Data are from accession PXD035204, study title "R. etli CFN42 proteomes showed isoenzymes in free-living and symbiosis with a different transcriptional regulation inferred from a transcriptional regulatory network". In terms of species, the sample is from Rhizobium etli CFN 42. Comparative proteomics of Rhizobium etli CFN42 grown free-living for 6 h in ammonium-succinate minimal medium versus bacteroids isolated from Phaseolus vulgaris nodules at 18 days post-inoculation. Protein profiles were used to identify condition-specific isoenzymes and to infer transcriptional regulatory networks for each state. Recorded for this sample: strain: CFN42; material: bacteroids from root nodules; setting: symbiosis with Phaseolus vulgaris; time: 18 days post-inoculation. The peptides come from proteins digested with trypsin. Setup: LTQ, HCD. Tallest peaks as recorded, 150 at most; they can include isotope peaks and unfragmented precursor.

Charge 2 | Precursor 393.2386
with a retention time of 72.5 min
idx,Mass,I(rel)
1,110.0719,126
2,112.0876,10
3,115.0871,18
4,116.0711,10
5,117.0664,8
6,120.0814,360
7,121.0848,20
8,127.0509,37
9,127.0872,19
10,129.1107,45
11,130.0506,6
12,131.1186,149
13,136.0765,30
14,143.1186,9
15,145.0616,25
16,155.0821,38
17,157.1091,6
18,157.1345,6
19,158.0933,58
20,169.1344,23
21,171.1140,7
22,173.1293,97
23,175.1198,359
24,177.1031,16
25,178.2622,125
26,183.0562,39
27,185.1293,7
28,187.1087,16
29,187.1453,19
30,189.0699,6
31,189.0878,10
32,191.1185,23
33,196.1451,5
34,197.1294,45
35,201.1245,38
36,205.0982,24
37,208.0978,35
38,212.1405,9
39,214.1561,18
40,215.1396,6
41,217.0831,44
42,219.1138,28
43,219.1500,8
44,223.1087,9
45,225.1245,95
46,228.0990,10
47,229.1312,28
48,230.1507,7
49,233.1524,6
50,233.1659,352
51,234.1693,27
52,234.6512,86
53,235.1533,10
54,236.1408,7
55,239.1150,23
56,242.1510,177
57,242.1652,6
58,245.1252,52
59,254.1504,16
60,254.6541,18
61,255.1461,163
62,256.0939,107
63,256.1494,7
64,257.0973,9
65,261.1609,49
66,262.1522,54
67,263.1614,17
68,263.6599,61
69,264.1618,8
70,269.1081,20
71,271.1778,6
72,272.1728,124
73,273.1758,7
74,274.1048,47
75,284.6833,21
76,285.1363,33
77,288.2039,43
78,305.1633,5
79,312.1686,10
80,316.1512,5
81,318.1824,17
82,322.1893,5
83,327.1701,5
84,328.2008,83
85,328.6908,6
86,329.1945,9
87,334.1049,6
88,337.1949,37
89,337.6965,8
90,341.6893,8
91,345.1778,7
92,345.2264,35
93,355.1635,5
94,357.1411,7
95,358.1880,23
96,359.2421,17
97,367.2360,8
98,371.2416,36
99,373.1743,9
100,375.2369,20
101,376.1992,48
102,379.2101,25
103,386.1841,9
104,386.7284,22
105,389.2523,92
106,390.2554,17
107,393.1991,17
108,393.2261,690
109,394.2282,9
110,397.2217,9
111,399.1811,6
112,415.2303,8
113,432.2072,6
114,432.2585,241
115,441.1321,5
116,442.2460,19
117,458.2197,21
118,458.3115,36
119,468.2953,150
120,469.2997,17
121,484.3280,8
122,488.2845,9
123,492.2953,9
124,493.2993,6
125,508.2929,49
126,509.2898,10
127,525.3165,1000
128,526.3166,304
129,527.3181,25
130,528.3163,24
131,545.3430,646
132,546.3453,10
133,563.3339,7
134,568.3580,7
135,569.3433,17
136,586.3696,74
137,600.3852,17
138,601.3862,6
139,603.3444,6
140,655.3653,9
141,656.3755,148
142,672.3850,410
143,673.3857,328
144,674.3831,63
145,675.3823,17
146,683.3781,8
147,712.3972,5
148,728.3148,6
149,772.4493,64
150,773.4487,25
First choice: IFGPVPR
Reliability: 99%
Calculated monoisotopic mass: 784.4596 Da | Intensity explained: 48% | Bonds covered: 6 of 6 | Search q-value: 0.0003
Peaks accounted for:
* 175.1198 = y(1)
* 272.1728 = y(2)
* 371.2416 = y(3)
* 468.2953 = y(4)
* 234.6512 = y(4)++
* 525.3165 = y(5)
* 263.1614 = y(5)++
* 672.3850 = y(6)
* 261.1609 = b(2)
* 318.1824 = b(3)
* 157.1091 = y(1)-H2O
* 158.0933 = y(1)-NH3
* 255.1461 = y(2)-NH3
* 508.2929 = y(5)-NH3
* 655.3653 = y(6)-NH3
* 397.2217 = b(4)-H2O
* 233.1659 = a(2)
* 127.0872 = GP-CO internal
* 155.0821 = GP internal
* 169.1344 = PV-CO internal
* 177.1031 = FG-CO internal
* 197.1294 = PV internal
* 205.0982 = FG internal
* 254.1504 = GPV internal
* 112.0876 = imm. R-NH3
* 120.0814 = imm. F
* 121.0848 = imm. F isotope
* 234.1693 = a(2) isotope
* 235.1533 = y(4)++ isotope
* 256.1494 = y(2)-NH3 isotope
* 273.1758 = y(2) isotope
* 469.2997 = y(4) isotope
* 526.3166 = y(5) isotope
* 527.3181 = y(5) 2nd isotope
* 673.3857 = y(6) isotope
* 674.3831 = y(6) 2nd isotope
* 675.3823 = y(6) 3rd isotope